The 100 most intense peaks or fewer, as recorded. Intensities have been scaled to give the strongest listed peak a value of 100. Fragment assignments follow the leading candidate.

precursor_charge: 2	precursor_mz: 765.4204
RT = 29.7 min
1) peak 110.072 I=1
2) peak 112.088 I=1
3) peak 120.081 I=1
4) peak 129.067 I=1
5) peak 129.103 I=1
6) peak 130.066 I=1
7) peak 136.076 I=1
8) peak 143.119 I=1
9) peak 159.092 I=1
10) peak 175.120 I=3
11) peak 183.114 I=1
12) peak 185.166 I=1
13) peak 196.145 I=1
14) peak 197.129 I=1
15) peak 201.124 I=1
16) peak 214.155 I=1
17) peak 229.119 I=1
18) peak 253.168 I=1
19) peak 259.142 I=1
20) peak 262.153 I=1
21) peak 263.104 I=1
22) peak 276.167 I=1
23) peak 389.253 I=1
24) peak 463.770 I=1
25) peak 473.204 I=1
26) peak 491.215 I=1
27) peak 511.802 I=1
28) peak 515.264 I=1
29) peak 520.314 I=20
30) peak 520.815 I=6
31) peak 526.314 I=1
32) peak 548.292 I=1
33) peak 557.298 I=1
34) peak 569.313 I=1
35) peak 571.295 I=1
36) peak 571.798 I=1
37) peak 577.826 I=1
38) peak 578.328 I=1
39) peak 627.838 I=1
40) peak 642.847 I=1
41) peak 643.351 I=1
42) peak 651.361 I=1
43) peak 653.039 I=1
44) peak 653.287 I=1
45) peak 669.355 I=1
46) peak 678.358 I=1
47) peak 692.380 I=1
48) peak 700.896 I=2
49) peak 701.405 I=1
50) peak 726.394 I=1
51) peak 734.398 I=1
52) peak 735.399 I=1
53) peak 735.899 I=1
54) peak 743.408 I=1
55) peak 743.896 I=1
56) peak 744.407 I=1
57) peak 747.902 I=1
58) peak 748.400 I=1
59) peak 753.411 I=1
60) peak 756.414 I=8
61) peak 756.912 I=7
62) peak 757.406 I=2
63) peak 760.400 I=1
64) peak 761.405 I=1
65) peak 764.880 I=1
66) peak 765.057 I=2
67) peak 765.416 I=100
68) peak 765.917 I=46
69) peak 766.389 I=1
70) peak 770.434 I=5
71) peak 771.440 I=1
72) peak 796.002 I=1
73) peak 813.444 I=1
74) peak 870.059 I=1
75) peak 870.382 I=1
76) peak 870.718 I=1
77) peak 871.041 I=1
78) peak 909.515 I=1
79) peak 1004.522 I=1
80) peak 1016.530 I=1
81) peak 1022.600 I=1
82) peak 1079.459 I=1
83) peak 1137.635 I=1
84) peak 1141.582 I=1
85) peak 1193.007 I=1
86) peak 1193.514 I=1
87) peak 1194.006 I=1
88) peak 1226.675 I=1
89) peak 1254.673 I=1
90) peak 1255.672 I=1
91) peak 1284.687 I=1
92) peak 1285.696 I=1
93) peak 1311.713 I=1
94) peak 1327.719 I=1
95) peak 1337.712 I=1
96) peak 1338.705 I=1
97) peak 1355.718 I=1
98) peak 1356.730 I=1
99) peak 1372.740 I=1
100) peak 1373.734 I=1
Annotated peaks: 765.416 prec++, 765.917 prec++ isotope, 520.314 y8++, 756.414 prec-H2O++, 756.912 prec-H2O++ isotope, 520.815 y8++ isotope, 770.434 y6, 175.120 y1, 700.896 y11++, 201.124 a2, 760.400 b6, 229.119 b2, 571.295 b9++, 1355.718 b11, 771.440 y6 isotope, 1141.582 b9, 642.847 y10-NH3++, 1284.687 y10-NH3, 120.081 imm F, 909.515 y7-NH3, 110.072 imm H, 276.167 y2, 511.802 y8-NH3++, 1004.522 b8, 1022.600 y8-NH3, 651.361 y10++, 577.826 y9++, 1254.673 b10, 1337.712 b11-H2O, 678.358 b11++, 463.770 y7++, 571.798 b9++ isotope, 1356.730 b11 isotope, 569.313 y9-NH3++, 473.204 b4-H2O, 263.104 int(FD), 526.314 y4, 643.351 y10-NH3++ isotope, 259.142 y2-NH3, 627.838 b10++, 1327.719 a11, 389.253 y3, 669.355 b11-H2O++, 112.088 imm R-NH3, 1255.672 b10 isotope, 1338.705 b11-H2O isotope, 692.380 y11-NH3++, 761.405 b6 isotope, 1226.675 a10, 1285.696 y10-NH3 isotope, 491.215 b4, 578.328 y9++ isotope, 753.411 y6-NH3
Possible peptides:
1. EVFDLRPFHITR	very high
Chemical formula: C71H108N20O18
Mass error: +7.3 ppm
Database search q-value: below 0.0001
Organism: Nitratidesulfovibrio vulgaris
Neutral mass: 1528.826 Da
Residues the ladder does not order: P7-F8

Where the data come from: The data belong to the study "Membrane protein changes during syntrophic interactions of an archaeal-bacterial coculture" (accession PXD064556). Species listed for the study: Nitratidesulfovibrio vulgaris str. Hildenborough and Methanococcus maripaludis S2. Cleavage enzyme: trypsin. Tandem mass spectra were obtained on Orbitrap Exploris 480 by means of HCD fragmentation.